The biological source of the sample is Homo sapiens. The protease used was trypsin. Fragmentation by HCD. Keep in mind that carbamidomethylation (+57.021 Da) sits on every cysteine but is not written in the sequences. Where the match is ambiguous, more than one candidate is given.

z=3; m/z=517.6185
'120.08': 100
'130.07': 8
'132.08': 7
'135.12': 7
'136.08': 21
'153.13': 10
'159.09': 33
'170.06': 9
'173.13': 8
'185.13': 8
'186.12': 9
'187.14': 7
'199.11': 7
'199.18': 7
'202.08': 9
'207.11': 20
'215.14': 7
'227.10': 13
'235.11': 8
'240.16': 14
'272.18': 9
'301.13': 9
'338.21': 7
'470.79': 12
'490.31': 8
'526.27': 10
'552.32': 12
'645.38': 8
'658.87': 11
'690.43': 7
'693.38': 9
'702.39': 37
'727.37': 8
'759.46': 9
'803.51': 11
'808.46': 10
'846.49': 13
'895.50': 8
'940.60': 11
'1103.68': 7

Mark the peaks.
y_1 +K[Label:13C(6)] at 153.13, y_2 +S at 240.16, y_4 +HI at 490.31, y_6 +SI at 690.43, y_7 +L at 803.51, y_8++ +H at 470.79, y_9++ +Y at 552.32, y_11++ +NV at 658.87, y_12++ +S at 702.39, b_2 +FS at 235.11, y_1-H2O at 135.12, y_12-H2O++ at 693.38, a_2 at 207.11, int SN at 202.08, int YH at 301.13, immonium F at 120.08, immonium Y at 136.08

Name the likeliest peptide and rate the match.
FSNVYHLSIHISK[Label:13C(6)] (99%)

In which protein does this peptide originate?
PITH domain-containing protein 1 (PITHD1, Q9GZP4), residues 146 to 158.